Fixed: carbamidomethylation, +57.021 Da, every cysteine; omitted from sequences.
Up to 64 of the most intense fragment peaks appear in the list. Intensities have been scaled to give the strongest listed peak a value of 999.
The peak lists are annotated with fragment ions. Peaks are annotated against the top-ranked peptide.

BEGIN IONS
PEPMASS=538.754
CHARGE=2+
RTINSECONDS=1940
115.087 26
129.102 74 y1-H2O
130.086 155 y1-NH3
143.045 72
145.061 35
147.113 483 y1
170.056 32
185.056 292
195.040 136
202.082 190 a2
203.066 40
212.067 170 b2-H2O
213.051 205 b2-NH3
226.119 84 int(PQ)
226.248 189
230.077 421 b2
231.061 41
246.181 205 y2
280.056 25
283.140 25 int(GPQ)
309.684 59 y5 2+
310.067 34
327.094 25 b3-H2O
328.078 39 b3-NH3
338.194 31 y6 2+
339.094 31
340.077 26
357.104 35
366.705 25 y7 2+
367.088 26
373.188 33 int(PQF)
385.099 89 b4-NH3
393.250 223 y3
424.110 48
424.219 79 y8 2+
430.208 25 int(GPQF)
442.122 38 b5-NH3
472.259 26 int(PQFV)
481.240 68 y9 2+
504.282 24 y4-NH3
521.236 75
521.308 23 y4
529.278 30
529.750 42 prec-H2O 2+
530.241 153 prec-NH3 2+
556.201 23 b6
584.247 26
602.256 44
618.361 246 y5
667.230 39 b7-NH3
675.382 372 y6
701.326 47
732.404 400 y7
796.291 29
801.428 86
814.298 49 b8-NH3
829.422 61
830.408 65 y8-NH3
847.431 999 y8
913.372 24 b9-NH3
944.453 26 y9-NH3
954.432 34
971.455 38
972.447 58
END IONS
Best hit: DNN(deam)GGPQFVK, probability 0.99
Mods: deamidation on N3; Chemical formula: C46H69N13O17; Cleavages seen: 9 of 9; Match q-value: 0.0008; Precursor neutral mass: 1075.493 Da; Order not shown by the fragments: none

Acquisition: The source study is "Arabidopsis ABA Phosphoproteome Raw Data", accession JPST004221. Sample from Arabidopsis thaliana. Experimental condition: strain: Col-0; genotype: wild type; material: root; treatment: abscisic acid (ABA); dose: 50 µM; time: 0 min; extract: phosphopeptide enrichment (HAMMOC). Enzymatic digestion was performed using trypsin. MS/MS on Q Exactive, fragmentation by HCD.